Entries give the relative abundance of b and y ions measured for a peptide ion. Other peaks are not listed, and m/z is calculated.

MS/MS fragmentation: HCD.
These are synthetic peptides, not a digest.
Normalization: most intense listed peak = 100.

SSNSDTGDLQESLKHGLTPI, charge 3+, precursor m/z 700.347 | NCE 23
1) 132.102 [2] = y1
2) 175.071 [39] = b2
3) 229.155 [96] = y2
4) 289.114 [9] = b3
5) 330.202 [13] = y3
6) 376.146 [15] = b4
7) 483.293 [3] = y9²⁺
8) 491.173 [8] = b5
9) 547.814 [2] = y10²⁺
10) 592.221 [3] = b6
11) 611.843 [2] = y11²⁺
12) 668.385 [8] = y12²⁺
13) 725.899 [6] = y13²⁺
14) 754.409 [53] = y14²⁺
15) 765.462 [5] = y7
16) 804.933 [78] = y15²⁺
17) 862.447 [76] = y16²⁺
18) 885.419 [6] = b17²⁺
19) 905.963 [100] = y17²⁺
20) 935.943 [20] = b18²⁺
21) 962.984 [83] = y18²⁺
22) 965.578 [3] = y9
23) 1006.500 [4] = y19²⁺
24) 1094.620 [5] = y10
25) 1222.679 [4] = y11

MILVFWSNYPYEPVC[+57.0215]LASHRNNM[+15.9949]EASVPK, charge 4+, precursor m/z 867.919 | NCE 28
1) 147.113 [6] = y1
2) 244.166 [36] = y2
3) 245.132 [80] = b2
4) 358.216 [68] = b3
5) 457.284 [15] = b4
6) 501.303 [5] = y5
7) 604.353 [7] = b5
8) 630.346 [4] = y6
9) 642.649 [5] = y17³⁺
10) 693.333 [3] = y12²⁺
11) 772.368 [29] = y20³⁺
12) 785.394 [7] = y14²⁺
13) 790.432 [4] = b6
14) 826.723 [9] = y21³⁺
15) 865.409 [9] = y15²⁺
16) 891.424 [3] = y8
17) 914.943 [4] = y16²⁺
18) 963.470 [59] = y17²⁺
19) 1005.467 [8] = y9
20) 1027.991 [17] = y18²⁺
21) 1075.515 [6] = y27³⁺
22) 1109.523 [12] = y19²⁺
23) 1154.550 [7] = b19²⁺
24) 1154.570 [7] = b9
25) 1158.049 [100] = y20²⁺
26) 1239.581 [11] = y21²⁺
27) 1296.602 [6] = y22²⁺
28) 1340.118 [10] = y23²⁺

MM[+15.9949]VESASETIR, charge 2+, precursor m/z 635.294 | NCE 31
1) 175.119 [6] = y1
2) 279.083 [64] = b2
3) 288.203 [1] = y2
4) 378.152 [15] = b3
5) 389.251 [5] = y3
6) 507.194 [4] = b4
7) 518.293 [2] = y4
8) 569.774 [4] = y10²⁺
9) 605.325 [11] = y5
10) 676.362 [15] = y6
11) 763.394 [58] = y7
12) 892.437 [69] = y8
13) 991.505 [100] = y9
14) 1138.541 [3] = y10

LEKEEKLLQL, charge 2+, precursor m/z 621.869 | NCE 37
1) 132.102 [24] = y1
2) 243.134 [100] = b2
3) 260.160 [31] = y2
4) 371.229 [35] = b3
5) 372.237 [3] = y6²⁺
6) 373.245 [5] = y3
7) 435.750 [8] = b7²⁺
8) 486.329 [2] = y4
9) 492.292 [12] = b8²⁺
10) 500.271 [67] = b4
11) 500.806 [10] = y8²⁺
12) 556.322 [3] = b9²⁺
13) 565.327 [6] = y9²⁺
14) 614.424 [10] = y5
15) 629.314 [19] = b5
16) 743.466 [12] = y6
17) 757.409 [25] = b6
18) 870.493 [39] = b7
19) 872.509 [15] = y7
20) 983.577 [19] = b8
21) 1000.604 [22] = y8
22) 1111.636 [3] = b9
23) 1129.646 [4] = y9

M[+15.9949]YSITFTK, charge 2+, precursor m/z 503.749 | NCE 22
1) 147.113 [10] = y1
2) 248.160 [15] = y2
3) 311.106 [36] = b2
4) 395.229 [12] = y3
5) 398.138 [9] = b3
6) 496.277 [29] = y4
7) 511.222 [1] = b4
8) 609.361 [24] = y5
9) 612.270 [2] = b5
10) 696.393 [100] = y6
11) 759.338 [2] = b6
12) 859.456 [19] = y7

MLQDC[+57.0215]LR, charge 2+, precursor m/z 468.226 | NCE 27
1) 175.119 [6] = y1
2) 245.132 [17] = b2
3) 282.134 [1] = y4²⁺
4) 288.203 [3] = y2
5) 346.163 [6] = y5²⁺
6) 373.190 [2] = b3
7) 402.705 [8] = y6²⁺
8) 448.234 [11] = y3
9) 488.217 [1] = b4
10) 563.261 [33] = y4
11) 691.319 [100] = y5
12) 804.403 [24] = y6